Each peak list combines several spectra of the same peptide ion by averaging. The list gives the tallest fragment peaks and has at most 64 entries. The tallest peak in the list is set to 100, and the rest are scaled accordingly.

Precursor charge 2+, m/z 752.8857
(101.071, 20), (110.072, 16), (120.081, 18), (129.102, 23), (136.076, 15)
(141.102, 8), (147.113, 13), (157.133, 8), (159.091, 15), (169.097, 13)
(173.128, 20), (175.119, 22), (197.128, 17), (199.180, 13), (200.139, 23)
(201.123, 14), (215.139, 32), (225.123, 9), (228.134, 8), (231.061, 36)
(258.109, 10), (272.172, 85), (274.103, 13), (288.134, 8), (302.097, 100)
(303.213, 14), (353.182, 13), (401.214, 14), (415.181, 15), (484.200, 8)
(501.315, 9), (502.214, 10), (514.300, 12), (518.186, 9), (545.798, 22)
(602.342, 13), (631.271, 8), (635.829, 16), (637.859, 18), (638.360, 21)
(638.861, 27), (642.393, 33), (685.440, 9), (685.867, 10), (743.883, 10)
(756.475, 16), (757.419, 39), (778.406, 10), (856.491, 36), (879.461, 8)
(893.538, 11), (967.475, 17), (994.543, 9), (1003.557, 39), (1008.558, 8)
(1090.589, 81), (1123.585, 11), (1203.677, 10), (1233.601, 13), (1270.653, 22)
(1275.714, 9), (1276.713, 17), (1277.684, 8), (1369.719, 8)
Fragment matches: 175.119 = y1; 272.172 = y2; 401.214 = y3; 514.300 = y4; 642.393 = y5; 757.419 = y6; 856.491 = y7; 1003.557 = y8; 1090.589 = y9; 545.798 = y9++; 1203.677 = y10; 602.342 = y10++; 637.859 = y11++; 231.061 = b2; 302.097 = b3; 415.181 = b4; 502.214 = b5; 1233.601 = b11; 484.200 = b5-H2O; 631.271 = b6-H2O; 274.103 = a3; 743.883 = p-H2O++; 173.128 = LS-CO internal; 201.123 = LS internal; 120.081 = immonium F; 638.360 = y11++ isotope; 638.861 = y11++ 2nd isotope
Call: DDALSFVDKID(+14.02)PR, confident, 98%
Share of listed intensity explained: 60%

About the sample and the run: The sample was sourced from Escherichia coli. The fragmentation method was HCD.